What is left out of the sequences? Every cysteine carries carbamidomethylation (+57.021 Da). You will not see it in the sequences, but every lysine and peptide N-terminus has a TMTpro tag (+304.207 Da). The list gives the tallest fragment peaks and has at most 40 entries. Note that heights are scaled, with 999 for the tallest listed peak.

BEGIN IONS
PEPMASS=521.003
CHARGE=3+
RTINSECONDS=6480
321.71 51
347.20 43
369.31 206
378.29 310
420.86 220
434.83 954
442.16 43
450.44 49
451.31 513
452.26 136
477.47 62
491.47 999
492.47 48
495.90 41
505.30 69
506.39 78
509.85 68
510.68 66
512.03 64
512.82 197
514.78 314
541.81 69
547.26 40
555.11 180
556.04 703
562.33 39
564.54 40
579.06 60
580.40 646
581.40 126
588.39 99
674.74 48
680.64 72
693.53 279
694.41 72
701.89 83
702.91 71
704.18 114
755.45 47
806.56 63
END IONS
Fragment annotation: [(491.47, "b_6^2"), (434.83, "b_5^2"), (556.04, "b_7^2"), (580.40, "y_2"), (451.31, "y_1"), (378.29, "b_4^2"), (693.53, "y_3"), (369.31, "b_4-H2O^2"), (452.26, "y_1 isotope"), (581.40, "y_2 isotope"), (694.41, "y_3 isotope"), (806.56, "y_4"), (755.45, "b_4"), (442.16, "b_1"), (562.33, "y_2-H2O")]
Best match: HLSIILEK
How sure: 0.99
Mods: only the fixed ones | Chemical formula: C60[13C]14H127N13[15N]4O18 | Theoretical neutral mass: 1559.9896 Da | Share of listed intensity explained: 70% | Bond coverage: 5 of 7 | Source protein: Golgin subfamily B member 1 (GOLGB1, Q14789) | Position in protein: 2487-2494 | Protein's organism: Homo sapiens | Observed mass: 1559.987 Da | Order not fixed by the main ion series: L2-I4

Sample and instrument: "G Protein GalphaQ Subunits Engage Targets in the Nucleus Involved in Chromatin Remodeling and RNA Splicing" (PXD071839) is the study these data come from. Sample: Homo sapiens. Recorded for this sample: strain: HEK293A; material: cells; extract: streptavidin pulldown of biotinylated proteins; multiplexed conditions: Galphaq(Q209L)-TurboID, Galphaq(wild type)-TurboID, TurboID-CaaX control. Protease: trypsin. These are CID spectra acquired on Orbitrap Fusion. Fragment masses are of low resolution, good to about 0.5 m/z.